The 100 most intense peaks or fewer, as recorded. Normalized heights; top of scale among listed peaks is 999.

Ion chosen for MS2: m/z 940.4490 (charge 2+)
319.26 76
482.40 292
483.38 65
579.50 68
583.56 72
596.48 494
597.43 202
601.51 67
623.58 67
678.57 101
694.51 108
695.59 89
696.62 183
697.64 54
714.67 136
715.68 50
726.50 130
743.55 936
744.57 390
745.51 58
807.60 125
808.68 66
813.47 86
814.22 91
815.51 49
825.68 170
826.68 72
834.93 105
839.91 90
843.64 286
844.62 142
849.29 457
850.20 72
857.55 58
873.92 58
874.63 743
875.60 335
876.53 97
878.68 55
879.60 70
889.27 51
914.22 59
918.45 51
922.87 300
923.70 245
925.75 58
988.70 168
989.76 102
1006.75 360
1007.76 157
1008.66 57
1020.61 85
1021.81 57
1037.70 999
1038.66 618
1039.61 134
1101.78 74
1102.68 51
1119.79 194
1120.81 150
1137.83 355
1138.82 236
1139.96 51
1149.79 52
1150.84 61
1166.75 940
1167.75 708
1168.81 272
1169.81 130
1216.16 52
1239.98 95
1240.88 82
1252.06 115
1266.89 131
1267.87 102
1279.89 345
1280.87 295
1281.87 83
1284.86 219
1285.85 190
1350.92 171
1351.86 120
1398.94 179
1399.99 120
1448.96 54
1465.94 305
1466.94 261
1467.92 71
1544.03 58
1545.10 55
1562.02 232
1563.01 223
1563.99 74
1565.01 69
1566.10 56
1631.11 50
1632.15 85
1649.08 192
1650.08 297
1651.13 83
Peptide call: TTLVDALEYMFNYSGR
Confidence: confident
Theoretical neutral mass: 1878.8822 Da; Precursor error: +0.7 ppm; Intensity explained: 74%; Precursor neutral mass: 1878.883 Da; Order taken from the database: T1-V4, G15-R16
Labelled peaks: 319.26 -> y3; 482.40 -> y4; 596.48 -> y5; 743.55 -> y6; 874.63 -> y7; 1037.70 -> y8; 1166.75 -> y9; 1279.89 -> y10; 1350.92 -> y11; 1465.94 -> y12; 601.51 -> b6; 714.67 -> b7; 843.64 -> b8; 1006.75 -> b9; 1137.83 -> b10; 1284.86 -> b11; 1398.94 -> b12; 1562.02 -> b13; 1649.08 -> b14; 579.50 -> y5-NH3; 726.50 -> y6-NH3; 857.55 -> y7-NH3; 1020.61 -> y8-NH3; 1149.79 -> y9-NH3; 1448.96 -> y12-NH3; 583.56 -> b6-H2O; 696.62 -> b7-H2O; 825.68 -> b8-H2O; 988.70 -> b9-H2O; 1119.79 -> b10-H2O; 1266.89 -> b11-H2O; 1544.03 -> b13-H2O; 1631.11 -> b14-H2O; 483.38 -> y4+i; 597.43 -> y5+i; 715.68 -> b7+i; 744.57 -> y6+i; 844.62 -> b8+i; 875.60 -> y7+i; 989.76 -> b9-H2O+i; 1007.76 -> b9+i; 1021.81 -> y8-NH3+i; 1038.66 -> y8+i; 1120.81 -> b10-H2O+i; 1138.82 -> b10+i; 1167.75 -> y9+i; 1267.87 -> b11-H2O+i; 1280.87 -> y10+i; 1285.85 -> b11+i; 1351.86 -> y11+i; 1399.99 -> b12+i; 1466.94 -> y12+i; 1545.10 -> b13-H2O+i; 1563.01 -> b13+i

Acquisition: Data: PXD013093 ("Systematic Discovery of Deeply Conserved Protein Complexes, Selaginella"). Material from Selaginella moellendorffii was analysed. Recorded for this sample: run type: fraction series; material: green tissue; extract: native protein extract, size exclusion chromatography; fraction: SEC fraction 26. Protein digestion was performed with trypsin. Instrument: Orbitrap Fusion Lumos. Fragments were measured at unit resolution, so match them within 0.5 m/z.